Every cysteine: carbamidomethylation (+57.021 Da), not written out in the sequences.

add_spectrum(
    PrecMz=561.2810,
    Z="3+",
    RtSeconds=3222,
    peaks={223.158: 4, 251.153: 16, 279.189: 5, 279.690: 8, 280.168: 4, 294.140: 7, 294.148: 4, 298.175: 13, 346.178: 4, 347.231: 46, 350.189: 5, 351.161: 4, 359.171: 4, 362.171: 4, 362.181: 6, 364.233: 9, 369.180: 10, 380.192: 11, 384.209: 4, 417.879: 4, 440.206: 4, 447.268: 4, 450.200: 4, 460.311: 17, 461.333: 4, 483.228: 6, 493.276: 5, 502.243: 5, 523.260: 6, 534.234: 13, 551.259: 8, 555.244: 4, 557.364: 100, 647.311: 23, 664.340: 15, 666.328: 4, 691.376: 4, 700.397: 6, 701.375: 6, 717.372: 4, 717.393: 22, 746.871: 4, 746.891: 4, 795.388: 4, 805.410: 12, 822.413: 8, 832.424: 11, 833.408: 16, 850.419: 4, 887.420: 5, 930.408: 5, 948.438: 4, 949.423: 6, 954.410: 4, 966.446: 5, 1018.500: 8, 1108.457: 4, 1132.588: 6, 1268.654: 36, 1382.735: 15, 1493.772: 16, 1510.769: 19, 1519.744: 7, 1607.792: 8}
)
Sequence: GNELHLWDCPLSLK (99%)
Modified residues: only the fixed ones | Chemical formula: C75H116N20O22S | Calculated monoisotopic mass: 1680.8294 Da | Bonds covered: 10 of 13 | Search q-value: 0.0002 | Observed mass: 1680.821 Da | Order taken from the database: G1-N2, S12-K14
Fragment assignments: {"557.364": "y5", "347.231": "y3", "1268.654": "y10", "647.311": "b6-17", "717.393": "y6", "1510.769": "y12", "460.311": "y4", "833.408": "b7-17", "1493.772": "y12-17", "664.340": "b6", "298.175": "int. PLS", "534.234": "b5-17", "832.424": "y7", "380.192": "int. ELH", "364.233": "int. LHL", "1607.792": "y13-17", "551.259": "b5", "1018.500": "y8", "483.228": "b8(2+)", "362.181": "int. ELH-18", "523.260": "a5", "279.189": "y5(2+)", "493.276": "int. ELHL", "850.419": "b7", "280.168": "int. PLS-18", "948.438": "b8-17", "1108.457": "b9-17", "691.376": "y11(2+)", "746.891": "y12-18(2+)"}

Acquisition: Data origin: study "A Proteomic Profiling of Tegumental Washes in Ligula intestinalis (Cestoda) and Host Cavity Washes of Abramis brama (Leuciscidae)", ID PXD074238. The sample: extract: PBS wash with protease inhibitors. Digest: trypsin. Tandem mass spectra were obtained on timsTOF Pro.